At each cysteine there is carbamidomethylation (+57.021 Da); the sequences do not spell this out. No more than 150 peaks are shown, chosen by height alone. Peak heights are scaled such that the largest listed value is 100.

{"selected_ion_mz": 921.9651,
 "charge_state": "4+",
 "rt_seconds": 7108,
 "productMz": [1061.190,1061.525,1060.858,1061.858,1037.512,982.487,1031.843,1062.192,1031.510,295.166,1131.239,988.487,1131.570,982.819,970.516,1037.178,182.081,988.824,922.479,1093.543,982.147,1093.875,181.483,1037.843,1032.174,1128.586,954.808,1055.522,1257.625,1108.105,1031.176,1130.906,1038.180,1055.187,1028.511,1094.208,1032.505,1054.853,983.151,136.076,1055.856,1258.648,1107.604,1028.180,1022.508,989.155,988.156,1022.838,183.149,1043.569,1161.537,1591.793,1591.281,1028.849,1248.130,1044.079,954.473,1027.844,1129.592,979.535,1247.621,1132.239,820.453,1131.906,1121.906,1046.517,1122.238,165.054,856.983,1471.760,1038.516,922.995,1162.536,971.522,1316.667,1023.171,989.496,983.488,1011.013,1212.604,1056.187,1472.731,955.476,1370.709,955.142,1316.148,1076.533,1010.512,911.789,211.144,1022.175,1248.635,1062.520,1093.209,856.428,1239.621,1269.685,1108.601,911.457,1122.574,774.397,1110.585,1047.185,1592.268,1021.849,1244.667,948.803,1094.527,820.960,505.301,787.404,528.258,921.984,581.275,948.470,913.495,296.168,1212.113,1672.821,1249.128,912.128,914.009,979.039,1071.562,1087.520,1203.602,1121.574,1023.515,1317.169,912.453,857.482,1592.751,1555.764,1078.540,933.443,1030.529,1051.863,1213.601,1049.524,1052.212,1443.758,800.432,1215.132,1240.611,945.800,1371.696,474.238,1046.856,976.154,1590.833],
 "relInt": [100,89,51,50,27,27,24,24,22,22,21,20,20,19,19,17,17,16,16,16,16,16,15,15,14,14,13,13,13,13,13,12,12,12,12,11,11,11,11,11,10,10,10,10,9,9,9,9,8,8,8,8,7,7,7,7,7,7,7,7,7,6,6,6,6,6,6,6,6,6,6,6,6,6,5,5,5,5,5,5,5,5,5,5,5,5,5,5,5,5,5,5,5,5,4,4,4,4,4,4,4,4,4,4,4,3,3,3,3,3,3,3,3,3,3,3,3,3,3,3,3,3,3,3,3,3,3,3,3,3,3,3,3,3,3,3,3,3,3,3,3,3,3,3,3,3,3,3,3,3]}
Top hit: VMDRPGNYVEPTIVTGLGHDASIAHTETFAPILY, probability 99%
Calculated mass: 3683.8294 Da; Mass error: +0.5 ppm; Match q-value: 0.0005; Protein: Alpha-aminoadipic semialdehyde dehydrogenase (ALDH7A1, P49419); Protein's organism: Homo sapiens; Measured neutral mass: 3683.831 Da; Peptide ends: one end was not made by the enzyme; Stretches of unproven order: V1-G6, N7-Y8, V9-E10, P11-I13, V14-T15, G16-D20, A21-I23
Ion assignments:
136.076  immonium Y
182.081  y1
295.166  y2
296.168  y2 isotope
505.301  y4
581.275  b10++
856.428  b16-H2O++
911.457  b26+++
911.789  b26+++ isotope
912.128  b26+++ 2nd isotope
933.443  b8
954.473  b27+++
954.808  b27+++ isotope
955.142  b27+++ 2nd isotope
955.476  b27+++ 3rd isotope
988.156  b28+++
988.487  b28+++ isotope
988.824  b28+++ 2nd isotope
989.155  b28+++ 3rd isotope
1010.512  y28+++
1037.178  b29+++
1037.512  b29+++ isotope
1037.843  b29+++ 2nd isotope
1038.180  b29+++ 3rd isotope
1060.858  b30+++
1061.190  b30+++ isotope
1061.525  b30+++ 2nd isotope
1061.858  b30+++ 3rd isotope
1076.533  b20++
1093.209  b31+++
1093.543  b31+++ isotope
1093.875  b31+++ 2nd isotope
1094.208  b31+++ 3rd isotope
1130.906  b32+++
1131.239  b32+++ isotope
1131.570  b32+++ 2nd isotope
1131.906  b32+++ 3rd isotope
1161.537  b10
1162.536  b10 isotope
1203.602  b23-NH3++
1212.113  b23++
1212.604  b23++ isotope
1247.621  b24++
1248.130  b24++ isotope
1248.635  b24++ 2nd isotope
1249.128  b24++ 3rd isotope
1316.148  b25++
1472.731  b13
1672.821  b15

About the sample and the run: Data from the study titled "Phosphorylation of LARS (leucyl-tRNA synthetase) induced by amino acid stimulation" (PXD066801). Organism: Homo sapiens. Sample details: strain: HEK293T; material: cells; genotype: overexpression of FLAG-tagged LARS; extract: anti-FLAG affinity purification, in-gel digest of LARS band. Enzyme used for proteolysis: trypsin. MS instrument: Orbitrap Eclipse.